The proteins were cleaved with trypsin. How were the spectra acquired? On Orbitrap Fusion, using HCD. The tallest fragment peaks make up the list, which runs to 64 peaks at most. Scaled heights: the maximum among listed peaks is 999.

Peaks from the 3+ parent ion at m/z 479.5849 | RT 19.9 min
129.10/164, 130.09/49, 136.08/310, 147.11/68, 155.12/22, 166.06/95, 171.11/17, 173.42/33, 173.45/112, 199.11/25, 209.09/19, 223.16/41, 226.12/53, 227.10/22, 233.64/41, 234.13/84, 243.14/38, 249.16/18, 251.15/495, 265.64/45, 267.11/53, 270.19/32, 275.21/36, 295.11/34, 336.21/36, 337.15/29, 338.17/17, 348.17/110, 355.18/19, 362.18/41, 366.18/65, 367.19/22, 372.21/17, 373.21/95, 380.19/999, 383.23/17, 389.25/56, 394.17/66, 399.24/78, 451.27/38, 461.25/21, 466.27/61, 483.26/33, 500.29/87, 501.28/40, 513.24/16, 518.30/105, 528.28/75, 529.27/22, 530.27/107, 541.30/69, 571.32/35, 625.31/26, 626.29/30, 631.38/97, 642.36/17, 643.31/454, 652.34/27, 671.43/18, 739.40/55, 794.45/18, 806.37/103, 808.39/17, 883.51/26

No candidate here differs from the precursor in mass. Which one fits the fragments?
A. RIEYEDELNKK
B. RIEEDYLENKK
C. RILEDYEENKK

RIEEDYLENKK, option B.

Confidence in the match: 99%
Assignments: {"147.11": "y1", "275.21": "y2", "389.25": "y3", "518.30": "y4", "631.38": "y5", "794.45": "y6", "270.19": "b2", "399.24": "b3", "528.28": "b4", "643.31": "b5", "806.37": "b6", "129.10": "y1-H2O", "130.09": "y1-NH3", "500.29": "y4-H2O", "626.29": "b5-NH3", "136.08": "imm(Y)"}